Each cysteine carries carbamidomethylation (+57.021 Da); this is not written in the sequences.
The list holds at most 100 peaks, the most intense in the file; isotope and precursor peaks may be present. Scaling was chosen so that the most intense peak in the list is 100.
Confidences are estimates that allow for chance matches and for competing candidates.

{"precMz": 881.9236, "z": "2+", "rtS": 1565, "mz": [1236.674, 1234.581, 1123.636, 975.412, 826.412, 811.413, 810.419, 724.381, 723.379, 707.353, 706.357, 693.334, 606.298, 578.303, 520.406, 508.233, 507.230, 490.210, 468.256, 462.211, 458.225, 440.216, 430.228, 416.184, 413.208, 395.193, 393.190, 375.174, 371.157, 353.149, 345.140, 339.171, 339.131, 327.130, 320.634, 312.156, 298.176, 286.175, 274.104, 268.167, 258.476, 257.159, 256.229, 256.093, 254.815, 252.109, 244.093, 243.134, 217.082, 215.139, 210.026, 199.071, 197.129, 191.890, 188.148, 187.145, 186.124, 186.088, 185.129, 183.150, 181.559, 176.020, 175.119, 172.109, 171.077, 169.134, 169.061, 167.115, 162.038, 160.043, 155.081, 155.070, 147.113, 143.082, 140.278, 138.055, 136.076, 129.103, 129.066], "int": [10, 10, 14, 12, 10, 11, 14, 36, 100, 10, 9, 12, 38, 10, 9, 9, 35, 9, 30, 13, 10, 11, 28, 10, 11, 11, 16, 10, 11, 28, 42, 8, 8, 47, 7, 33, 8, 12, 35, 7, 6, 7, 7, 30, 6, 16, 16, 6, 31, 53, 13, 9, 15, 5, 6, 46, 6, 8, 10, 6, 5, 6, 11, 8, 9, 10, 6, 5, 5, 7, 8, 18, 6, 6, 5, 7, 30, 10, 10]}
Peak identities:
468.256	y4
723.379	y7
810.419	y8
1234.581	y11
129.066	b2
244.093	b3
345.140	b4
458.225	b5
706.357	y7-NH3
327.130	b4-H2O
440.216	b5-H2O
430.228	a5
256.093	internal GDT-H2O
268.167	internal TLA-H2O
274.104	internal GDT
286.175	internal TLA
393.190	internal PGTH
507.230	internal PGTHN
606.298	internal PGTHNV
136.076	imm(Y)
508.233	internal PGTHN isotope
724.381	y7 isotope
Suggested sequence: AGDTLAFNYSPGTHNVV
Posterior probability: 0.99
Alternatives: none
Modifications: none
Monoisotopic mass: 1761.8322 Da
Error: +0.2 ppm
Share of listed intensity explained: 47%
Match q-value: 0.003
Protein match: Basic blue protein (LOC100499869, C6SXK8)
Residues: 51-67
Organism: Glycine max
Precursor neutral mass: 1761.833 Da
Order not shown by the fragments: A1-G2, F7-Y9, P11-T13, H14-V17

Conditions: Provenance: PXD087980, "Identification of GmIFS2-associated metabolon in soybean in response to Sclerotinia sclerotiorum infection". Sample: Glycine max. Recorded for this sample: strain: Williams 82; material: stem; genotype: GmIFS2-YFP transgenic; treatment: Sclerotinia sclerotiorum infection; extract: anti-GFP co-immunoprecipitation. The peptides result from digestion with trypsin. Spectra from Q Exactive.